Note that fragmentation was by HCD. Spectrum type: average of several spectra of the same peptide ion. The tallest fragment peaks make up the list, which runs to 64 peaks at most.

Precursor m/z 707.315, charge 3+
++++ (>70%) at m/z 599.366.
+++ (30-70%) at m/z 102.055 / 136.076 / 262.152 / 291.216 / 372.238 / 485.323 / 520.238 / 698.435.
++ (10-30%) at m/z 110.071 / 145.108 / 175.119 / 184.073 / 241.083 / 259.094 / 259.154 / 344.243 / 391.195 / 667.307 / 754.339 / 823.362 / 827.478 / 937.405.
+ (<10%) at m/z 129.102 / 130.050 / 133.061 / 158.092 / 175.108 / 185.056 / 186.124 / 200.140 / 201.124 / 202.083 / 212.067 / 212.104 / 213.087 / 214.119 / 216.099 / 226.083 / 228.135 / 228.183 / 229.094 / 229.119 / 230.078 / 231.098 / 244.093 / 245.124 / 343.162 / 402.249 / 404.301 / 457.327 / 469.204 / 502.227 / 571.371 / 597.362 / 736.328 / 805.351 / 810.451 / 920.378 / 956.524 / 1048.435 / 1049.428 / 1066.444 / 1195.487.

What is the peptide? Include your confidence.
{"[iTRAQ4plex]-NIINVEEENS[Phospho]SFEESR": "90%", "[iTRAQ4plex]-NIINVEEENSS[Phospho]FEESR": "10%"}

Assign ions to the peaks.
102.055 imm(E) | 145.108 intact tag | 158.092 y1-NH3+ | 175.119 y1+ | 186.124 int NV-CO | 200.140 int IN-CO | 201.124 int VE-CO | 214.119 int NV | 216.099 int EN-CO | 226.083 int EN-H2O | 228.135 int IN | 229.119 int VE | 231.098 int EE-CO | 241.083 int EE-H2O | 244.093 int EN | 245.124 y2-NH3+ | 259.094 int EE | 259.154 b1+ | 262.152 y2+ | 343.162 int NVE | 344.243 a2+ | 372.238 b2+ | 391.195 y3+ | 457.327 a3+ | 469.204 y8-H3PO4++ | 485.323 b3+ | 502.227 y4-H2O+ | 520.238 y4+ | 571.371 a4+ | 599.366 b4+ | 667.307 y5+ | 698.435 b5+ | 736.328 y6-H2O+ | 754.339 y6+ | 810.451 b6-NH3+ | 823.362 y7-H3PO4+ | 827.478 b6+ | 937.405 y8-H3PO4+ | 956.524 b7+ | 1066.444 y9-H3PO4+ | 1195.487 y10-H3PO4+

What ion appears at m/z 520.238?
The ion y4+ gives the peak at m/z 520.238; it corresponds to the last 4 residues (EESR), charge 1+.

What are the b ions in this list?
b1, b2, b3, b4, b5, b6 and b7.

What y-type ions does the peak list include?
y1, y2, y3, y4, y5 and y6.